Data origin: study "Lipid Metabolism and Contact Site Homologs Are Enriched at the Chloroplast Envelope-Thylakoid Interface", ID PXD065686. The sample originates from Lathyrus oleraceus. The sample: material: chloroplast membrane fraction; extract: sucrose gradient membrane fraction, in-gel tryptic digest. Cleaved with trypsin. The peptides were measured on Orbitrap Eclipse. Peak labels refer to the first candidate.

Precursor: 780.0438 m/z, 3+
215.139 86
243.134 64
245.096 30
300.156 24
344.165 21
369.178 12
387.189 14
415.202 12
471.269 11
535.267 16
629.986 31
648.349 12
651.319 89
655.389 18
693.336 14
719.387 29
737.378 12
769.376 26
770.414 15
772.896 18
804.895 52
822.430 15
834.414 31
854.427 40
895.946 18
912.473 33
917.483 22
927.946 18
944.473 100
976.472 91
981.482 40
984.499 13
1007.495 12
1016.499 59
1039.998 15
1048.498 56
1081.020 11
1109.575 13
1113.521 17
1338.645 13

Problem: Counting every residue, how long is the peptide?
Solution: Peptide length = 21 residues.

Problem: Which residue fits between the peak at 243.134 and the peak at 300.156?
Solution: Taking the difference yields 57.022, in agreement with glycine (G), residue mass 57.021.

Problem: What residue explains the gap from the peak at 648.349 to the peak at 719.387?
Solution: The difference is 71.038, which corresponds to alanine (A), residue mass 71.037.

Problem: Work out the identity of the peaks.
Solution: {"535.267": "y4", "648.349": "y5 +I", "719.387": "y6 +A", "834.414": "y7 +D", "981.482": "y8 +F", "1109.575": "y9 +K", "1338.645": "y11 +ND", "769.376": "y13 2+ +AQ", "804.895": "y14 2+ +A", "854.427": "y15 2+ +V", "927.946": "y16 2+ +M[Oxidation]", "976.472": "y17 2+ +P", "1048.498": "y19 2+ +GS", "243.134": "b2 +LE", "300.156": "b3 +G", "387.189": "b4 +S", "471.269": "y4-CH4SO", "655.389": "y6-CH4SO", "770.414": "y7-CH4SO", "917.483": "y8-CH4SO", "737.378": "y13-CH4SO 2+", "772.896": "y14-CH4SO 2+", "822.430": "y15-CH4SO 2+", "895.946": "y16-CH4SO 2+", "944.473": "y17-CH4SO 2+", "1016.499": "y19-CH4SO 2+", "369.178": "b4-H2O", "215.139": "a2", "245.096": "int(PM[Oxidation])", "344.165": "int(PM[Oxidation]V)", "415.202": "int(PM[Oxidation]VA)"}

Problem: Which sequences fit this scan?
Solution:
  LEGSPM[Oxidation]VAAQNDKFDAIM[Oxidation]VNR (very strong)

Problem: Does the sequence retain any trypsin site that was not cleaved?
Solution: Count: 1. Location: after K13.